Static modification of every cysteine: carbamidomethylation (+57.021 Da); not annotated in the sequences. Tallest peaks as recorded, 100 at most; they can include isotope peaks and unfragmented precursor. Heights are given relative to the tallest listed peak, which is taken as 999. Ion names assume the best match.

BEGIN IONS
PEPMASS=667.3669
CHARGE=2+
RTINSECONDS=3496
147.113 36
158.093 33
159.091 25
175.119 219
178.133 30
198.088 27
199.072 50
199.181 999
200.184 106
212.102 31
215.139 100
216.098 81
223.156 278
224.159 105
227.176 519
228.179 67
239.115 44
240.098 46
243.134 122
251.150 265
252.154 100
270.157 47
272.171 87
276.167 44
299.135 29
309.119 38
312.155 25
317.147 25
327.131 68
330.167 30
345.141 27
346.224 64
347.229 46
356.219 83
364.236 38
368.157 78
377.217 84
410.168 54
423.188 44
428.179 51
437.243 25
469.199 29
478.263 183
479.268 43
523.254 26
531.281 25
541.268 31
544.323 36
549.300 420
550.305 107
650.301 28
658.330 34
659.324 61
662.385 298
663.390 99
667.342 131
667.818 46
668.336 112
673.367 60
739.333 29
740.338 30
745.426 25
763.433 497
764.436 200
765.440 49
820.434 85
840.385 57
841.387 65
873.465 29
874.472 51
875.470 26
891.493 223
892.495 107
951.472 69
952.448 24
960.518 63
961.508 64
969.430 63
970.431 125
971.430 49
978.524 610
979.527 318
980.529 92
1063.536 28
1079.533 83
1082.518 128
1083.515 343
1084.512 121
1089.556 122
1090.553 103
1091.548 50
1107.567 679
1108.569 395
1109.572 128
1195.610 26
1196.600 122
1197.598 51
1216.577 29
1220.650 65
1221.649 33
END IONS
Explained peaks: 175.12 (y1), 276.17 (y2), 377.22 (y3), 478.26 (y4), 549.30 (y5), 662.39 (y6), 763.43 (y7), 891.49 (y8), 978.52 (y9), 1107.57 (y10), 1220.65 (y11), 227.18 (b2), 356.22 (b3), 158.09 (y1-NH3), 745.43 (y7-H2O), 874.47 (y8-NH3), 437.24 (y8-H2O(2+)), 960.52 (y9-H2O), 1089.56 (y10-H2O), 199.18 (a2), 198.09 (internal SQ-H2O), 215.14 (internal TL), 216.10 (internal SQ), 243.13 (internal LE), 299.14 (internal SQT-H2O), 312.16 (internal LES-H2O), 317.15 (internal SQT), 327.13 (internal ESQ-H2O), 330.17 (internal LES), 345.14 (internal ESQ), 200.18 (a2+i), 228.18 (b2+i), 479.27 (y4+i), 550.31 (y5+i), 663.39 (y6+i), 764.44 (y7+i), 765.44 (y7+2i), 875.47 (y8-NH3+i), 892.50 (y8+i), 979.53 (y9+i), 980.53 (y9+2i), 1090.55 (y10-H2O+i), 1091.55 (y10-H2O+2i), 1108.57 (y10+i), 1109.57 (y10+2i), 1221.65 (y11+i)
Rank 1: LLESQTLATTTR (99%)
Modified residues: none
Chemical formula: C56H100N16O21
Calculated monoisotopic mass: 1332.7249 Da
Precursor error: -4.2 ppm
Backbone bonds with an ion: 11 of 11
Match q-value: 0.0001
Order not shown by the fragments: none

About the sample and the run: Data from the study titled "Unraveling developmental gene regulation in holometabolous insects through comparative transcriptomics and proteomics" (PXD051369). organism=Bombyx mori. Recorded for this sample: material: whole animal; time: egg, freshly laid (white); stage: egg. Digestion of the proteins employed trypsin. MS/MS on Orbitrap Exploris 480, fragmentation by HCD.